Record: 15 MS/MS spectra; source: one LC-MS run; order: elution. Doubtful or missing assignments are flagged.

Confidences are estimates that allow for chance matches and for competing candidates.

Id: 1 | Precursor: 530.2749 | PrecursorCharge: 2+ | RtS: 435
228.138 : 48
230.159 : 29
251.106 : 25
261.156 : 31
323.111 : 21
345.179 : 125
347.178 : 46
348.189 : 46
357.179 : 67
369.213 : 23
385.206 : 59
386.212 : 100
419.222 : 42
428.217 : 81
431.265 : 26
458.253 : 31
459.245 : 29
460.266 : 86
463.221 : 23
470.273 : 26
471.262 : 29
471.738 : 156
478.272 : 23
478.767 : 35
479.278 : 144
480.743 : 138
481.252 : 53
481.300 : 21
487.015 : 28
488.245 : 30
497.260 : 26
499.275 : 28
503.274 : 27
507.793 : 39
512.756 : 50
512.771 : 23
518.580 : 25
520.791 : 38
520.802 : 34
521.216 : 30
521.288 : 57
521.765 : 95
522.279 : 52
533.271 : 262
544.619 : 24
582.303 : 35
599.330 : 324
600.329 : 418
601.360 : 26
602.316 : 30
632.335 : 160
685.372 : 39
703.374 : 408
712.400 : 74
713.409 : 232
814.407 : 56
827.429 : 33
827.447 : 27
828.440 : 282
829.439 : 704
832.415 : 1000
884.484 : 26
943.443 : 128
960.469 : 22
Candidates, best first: no reliable match
Neutral mass: 1058.535 Da

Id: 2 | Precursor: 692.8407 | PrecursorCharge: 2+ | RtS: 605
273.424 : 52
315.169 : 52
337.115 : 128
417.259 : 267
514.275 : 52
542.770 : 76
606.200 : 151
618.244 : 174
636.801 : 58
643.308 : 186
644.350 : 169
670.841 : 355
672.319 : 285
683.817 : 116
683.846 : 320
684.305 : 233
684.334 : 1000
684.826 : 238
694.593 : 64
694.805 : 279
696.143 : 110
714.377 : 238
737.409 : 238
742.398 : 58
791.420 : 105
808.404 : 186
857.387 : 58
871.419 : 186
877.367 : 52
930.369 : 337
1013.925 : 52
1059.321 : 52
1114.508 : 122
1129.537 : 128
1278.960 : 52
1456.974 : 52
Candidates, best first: unknown
Neutral mass: 1383.667 Da

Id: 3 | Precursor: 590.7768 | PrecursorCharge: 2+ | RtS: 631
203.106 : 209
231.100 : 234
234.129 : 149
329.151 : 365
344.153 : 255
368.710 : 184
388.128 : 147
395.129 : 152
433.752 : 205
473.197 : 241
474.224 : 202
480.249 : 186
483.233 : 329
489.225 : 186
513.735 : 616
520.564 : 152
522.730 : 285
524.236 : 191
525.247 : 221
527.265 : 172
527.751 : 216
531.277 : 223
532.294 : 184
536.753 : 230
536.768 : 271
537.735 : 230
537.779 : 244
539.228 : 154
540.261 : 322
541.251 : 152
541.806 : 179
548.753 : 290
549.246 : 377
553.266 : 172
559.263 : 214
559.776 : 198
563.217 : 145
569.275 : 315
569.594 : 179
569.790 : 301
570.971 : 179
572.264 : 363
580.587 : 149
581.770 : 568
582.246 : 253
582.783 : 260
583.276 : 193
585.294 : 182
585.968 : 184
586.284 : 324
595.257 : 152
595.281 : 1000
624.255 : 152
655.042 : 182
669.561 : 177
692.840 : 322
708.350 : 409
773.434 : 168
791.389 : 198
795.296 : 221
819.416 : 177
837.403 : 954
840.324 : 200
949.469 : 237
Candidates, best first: no peptide assigned
Neutral mass: 1179.539 Da

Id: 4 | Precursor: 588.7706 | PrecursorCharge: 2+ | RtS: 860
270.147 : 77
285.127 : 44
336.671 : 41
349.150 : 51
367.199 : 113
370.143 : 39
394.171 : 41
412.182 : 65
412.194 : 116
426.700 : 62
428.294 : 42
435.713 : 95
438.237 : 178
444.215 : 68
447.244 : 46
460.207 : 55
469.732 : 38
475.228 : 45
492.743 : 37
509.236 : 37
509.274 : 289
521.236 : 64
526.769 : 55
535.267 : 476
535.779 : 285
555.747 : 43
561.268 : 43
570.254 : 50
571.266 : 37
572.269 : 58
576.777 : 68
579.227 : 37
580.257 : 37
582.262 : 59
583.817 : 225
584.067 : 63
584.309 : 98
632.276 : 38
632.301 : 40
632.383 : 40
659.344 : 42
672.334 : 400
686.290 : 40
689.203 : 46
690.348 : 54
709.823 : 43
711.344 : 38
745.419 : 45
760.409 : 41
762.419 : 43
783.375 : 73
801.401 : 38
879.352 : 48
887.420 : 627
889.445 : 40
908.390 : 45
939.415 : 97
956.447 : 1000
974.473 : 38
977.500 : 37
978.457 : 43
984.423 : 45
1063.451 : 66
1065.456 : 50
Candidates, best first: no reliable match
Neutral mass: 1175.527 Da

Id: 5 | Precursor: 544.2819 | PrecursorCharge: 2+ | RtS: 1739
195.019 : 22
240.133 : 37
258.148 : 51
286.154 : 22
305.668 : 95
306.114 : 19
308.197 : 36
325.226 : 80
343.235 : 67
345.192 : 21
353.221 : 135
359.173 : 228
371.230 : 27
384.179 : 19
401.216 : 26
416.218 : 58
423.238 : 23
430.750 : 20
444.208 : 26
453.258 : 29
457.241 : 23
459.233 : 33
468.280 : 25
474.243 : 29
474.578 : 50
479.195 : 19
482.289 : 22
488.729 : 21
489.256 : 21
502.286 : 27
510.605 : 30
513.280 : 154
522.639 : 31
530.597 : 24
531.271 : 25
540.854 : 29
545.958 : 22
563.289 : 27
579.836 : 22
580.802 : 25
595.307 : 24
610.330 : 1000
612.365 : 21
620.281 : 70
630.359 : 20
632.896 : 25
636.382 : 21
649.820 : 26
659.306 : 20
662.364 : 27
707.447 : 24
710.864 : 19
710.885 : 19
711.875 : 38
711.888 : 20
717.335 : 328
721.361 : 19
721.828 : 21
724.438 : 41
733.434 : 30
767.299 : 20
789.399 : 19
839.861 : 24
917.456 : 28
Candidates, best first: no peptide assigned
Neutral mass: 1086.549 Da

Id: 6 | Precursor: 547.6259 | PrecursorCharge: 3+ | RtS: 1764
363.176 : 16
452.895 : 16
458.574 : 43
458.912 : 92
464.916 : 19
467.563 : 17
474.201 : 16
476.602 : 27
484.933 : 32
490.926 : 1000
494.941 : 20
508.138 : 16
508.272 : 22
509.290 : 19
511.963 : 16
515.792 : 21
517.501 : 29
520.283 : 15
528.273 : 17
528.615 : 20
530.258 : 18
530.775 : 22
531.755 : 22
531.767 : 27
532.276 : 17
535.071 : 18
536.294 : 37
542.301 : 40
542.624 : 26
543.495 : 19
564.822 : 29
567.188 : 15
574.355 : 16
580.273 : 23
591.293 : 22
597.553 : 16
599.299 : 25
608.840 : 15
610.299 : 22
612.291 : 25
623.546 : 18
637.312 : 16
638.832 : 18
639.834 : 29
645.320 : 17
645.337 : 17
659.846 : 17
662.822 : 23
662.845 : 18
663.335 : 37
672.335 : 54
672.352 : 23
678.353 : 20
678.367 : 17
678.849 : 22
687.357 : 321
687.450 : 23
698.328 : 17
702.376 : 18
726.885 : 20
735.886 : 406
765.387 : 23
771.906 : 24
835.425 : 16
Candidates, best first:
1. VAPPTLPGRDEPYTK (0.70)
Neutral mass: 1639.856 Da
Annotation: {"458.574": "y12+++", "490.926": "y13+++", "508.272": "y4", "531.767": "y9++", "637.312": "y5", "638.832": "y11++", "678.353": "y12-H2O++", "678.849": "y12-NH3++", "687.357": "y12++", "726.885": "y13-H2O++", "735.886": "y13++"}

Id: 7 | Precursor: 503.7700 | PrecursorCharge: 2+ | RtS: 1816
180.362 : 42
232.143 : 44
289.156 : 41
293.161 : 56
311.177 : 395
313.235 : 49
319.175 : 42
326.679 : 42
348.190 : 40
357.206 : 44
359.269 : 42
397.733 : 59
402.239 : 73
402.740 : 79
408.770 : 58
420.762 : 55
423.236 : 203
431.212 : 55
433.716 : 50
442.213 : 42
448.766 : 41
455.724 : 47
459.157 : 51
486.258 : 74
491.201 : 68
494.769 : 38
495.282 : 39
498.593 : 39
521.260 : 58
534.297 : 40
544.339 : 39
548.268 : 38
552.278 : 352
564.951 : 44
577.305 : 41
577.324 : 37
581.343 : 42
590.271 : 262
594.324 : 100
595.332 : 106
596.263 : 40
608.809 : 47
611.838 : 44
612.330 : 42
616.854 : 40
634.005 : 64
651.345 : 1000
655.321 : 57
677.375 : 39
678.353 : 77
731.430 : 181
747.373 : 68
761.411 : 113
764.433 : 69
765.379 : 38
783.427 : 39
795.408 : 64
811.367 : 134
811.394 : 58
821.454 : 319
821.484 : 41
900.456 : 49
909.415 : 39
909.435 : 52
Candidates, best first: unidentified
Neutral mass: 1005.525 Da

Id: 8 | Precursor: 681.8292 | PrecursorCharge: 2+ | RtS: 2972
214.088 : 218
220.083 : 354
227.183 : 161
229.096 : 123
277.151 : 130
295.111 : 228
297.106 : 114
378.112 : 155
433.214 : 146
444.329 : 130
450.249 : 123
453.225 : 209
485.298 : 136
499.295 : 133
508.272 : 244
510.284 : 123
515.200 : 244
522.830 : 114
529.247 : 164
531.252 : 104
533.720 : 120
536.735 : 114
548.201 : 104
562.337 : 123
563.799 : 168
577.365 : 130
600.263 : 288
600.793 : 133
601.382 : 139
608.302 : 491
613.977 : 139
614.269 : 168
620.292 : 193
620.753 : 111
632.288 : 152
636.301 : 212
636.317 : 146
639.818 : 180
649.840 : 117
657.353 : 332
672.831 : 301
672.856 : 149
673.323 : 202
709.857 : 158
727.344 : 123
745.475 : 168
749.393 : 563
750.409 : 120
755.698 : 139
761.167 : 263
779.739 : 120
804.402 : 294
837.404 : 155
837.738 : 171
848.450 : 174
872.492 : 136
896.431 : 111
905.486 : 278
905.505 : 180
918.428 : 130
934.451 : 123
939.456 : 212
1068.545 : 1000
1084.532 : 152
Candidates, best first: none found
Neutral mass: 1361.644 Da

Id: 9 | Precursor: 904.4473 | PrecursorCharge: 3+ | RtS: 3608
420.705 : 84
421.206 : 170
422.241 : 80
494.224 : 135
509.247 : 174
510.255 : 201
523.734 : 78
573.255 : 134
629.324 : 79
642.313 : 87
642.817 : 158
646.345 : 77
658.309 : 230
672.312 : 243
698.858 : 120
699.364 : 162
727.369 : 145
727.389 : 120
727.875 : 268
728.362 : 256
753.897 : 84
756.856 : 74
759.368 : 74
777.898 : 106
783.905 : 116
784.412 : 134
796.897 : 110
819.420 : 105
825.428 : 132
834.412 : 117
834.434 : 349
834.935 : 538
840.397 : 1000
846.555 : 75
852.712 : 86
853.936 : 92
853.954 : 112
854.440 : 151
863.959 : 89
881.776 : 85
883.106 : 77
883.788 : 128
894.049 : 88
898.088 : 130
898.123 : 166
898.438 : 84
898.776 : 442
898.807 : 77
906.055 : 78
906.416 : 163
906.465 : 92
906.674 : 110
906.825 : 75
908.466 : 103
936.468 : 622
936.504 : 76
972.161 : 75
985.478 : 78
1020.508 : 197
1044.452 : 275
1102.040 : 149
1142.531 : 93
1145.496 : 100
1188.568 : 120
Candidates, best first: unassigned
Neutral mass: 2710.320 Da

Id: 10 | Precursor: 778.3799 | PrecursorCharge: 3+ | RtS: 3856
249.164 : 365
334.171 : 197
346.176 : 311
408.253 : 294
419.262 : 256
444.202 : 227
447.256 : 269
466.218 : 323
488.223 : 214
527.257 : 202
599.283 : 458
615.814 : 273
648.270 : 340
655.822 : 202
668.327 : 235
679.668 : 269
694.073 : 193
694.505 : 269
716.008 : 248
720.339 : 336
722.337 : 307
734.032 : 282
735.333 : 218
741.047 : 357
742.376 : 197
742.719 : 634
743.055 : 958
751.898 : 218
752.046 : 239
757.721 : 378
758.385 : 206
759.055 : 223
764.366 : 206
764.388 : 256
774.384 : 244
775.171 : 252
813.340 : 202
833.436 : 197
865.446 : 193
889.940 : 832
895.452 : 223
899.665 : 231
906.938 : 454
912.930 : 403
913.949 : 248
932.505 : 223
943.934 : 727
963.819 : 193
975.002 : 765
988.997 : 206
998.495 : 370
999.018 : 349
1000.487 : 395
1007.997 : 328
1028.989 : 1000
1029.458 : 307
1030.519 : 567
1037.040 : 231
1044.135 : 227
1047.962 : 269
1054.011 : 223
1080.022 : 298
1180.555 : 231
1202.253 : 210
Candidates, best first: not identified
Neutral mass: 2332.118 Da

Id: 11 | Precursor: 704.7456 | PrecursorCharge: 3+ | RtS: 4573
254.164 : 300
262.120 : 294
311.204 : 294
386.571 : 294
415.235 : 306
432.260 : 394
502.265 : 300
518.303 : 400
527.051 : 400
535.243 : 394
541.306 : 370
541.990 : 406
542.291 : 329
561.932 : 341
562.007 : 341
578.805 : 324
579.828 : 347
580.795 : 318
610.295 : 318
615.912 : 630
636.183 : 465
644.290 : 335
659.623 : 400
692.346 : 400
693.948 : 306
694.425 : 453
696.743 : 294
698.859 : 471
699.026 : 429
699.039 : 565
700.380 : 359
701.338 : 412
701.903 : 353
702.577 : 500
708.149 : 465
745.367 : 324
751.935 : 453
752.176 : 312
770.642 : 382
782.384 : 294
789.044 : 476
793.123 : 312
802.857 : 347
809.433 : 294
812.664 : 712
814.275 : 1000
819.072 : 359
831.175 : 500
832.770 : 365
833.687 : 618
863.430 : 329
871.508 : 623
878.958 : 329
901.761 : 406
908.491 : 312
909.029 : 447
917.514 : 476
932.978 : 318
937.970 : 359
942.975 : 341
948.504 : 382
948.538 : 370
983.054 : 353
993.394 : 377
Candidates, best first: not identified
Neutral mass: 2111.215 Da

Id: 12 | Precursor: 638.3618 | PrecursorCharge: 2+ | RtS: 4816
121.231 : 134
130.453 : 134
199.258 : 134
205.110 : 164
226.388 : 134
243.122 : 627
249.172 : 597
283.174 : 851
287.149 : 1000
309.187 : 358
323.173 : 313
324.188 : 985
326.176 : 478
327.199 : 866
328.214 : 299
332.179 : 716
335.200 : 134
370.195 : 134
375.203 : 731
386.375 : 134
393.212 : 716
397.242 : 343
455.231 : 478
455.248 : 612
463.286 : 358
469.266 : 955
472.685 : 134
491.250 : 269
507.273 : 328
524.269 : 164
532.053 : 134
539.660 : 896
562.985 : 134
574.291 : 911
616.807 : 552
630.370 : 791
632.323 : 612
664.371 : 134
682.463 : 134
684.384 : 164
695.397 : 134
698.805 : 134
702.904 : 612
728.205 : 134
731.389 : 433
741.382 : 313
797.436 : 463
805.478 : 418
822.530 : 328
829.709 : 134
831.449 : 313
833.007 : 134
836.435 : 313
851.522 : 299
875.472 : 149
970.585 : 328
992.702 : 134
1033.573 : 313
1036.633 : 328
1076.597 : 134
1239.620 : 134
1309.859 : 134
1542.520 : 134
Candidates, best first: not identified
Neutral mass: 1274.709 Da

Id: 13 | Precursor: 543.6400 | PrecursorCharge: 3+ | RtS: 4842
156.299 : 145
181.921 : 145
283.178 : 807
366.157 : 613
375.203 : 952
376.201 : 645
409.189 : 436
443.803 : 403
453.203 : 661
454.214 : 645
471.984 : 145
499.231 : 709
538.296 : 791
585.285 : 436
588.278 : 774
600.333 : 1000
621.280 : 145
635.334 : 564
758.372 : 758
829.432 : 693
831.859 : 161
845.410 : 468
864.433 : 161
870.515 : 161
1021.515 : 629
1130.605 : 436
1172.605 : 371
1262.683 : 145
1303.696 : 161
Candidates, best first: not identified
Neutral mass: 1627.898 Da

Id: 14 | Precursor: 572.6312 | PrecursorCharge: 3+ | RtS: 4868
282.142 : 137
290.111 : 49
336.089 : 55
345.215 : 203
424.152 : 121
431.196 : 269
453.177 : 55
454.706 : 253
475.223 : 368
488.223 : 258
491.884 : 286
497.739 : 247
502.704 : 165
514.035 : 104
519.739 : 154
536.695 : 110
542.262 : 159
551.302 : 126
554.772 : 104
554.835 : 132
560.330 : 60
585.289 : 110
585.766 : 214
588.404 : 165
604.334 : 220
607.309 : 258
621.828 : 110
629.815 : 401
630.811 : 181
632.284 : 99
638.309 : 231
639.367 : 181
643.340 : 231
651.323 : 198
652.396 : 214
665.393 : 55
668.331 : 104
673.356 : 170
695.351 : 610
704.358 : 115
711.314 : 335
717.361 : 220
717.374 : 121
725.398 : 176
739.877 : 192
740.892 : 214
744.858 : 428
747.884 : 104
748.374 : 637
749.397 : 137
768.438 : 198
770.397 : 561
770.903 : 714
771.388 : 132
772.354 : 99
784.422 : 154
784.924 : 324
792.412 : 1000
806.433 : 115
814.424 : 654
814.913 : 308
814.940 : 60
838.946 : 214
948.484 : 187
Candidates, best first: no reliable match
Neutral mass: 1714.872 Da

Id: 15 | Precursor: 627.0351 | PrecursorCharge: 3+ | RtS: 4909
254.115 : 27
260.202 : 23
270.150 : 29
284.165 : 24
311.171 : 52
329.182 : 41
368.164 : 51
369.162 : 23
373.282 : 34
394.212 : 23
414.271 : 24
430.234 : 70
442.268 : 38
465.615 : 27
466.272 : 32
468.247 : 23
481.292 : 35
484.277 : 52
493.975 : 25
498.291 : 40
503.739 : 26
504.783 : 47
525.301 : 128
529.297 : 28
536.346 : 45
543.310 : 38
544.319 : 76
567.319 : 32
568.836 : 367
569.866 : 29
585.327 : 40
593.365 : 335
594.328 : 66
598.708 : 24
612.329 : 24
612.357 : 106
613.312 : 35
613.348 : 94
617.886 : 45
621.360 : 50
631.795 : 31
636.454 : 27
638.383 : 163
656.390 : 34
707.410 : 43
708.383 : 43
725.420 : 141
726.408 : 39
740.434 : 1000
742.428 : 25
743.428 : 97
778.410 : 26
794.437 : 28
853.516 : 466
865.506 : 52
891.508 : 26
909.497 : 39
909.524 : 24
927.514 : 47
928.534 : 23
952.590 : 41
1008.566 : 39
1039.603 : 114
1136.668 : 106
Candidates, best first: not identified
Neutral mass: 1878.083 Da

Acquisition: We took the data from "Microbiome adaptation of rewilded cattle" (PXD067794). Material from Bos taurus was analysed. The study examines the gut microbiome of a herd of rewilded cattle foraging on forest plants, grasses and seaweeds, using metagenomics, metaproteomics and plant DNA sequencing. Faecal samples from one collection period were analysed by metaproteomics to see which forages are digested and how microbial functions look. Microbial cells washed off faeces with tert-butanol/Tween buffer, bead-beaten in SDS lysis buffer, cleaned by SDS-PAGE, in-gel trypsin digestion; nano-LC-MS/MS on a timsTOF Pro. Sample conditions: material: feces; setting: rewilded free-ranging herd, forest and coastal foraging; extract: microbial cell protein, in-gel tryptic digest. Proteolytic enzyme: trypsin. Instrument for these spectra: timsTOF Pro.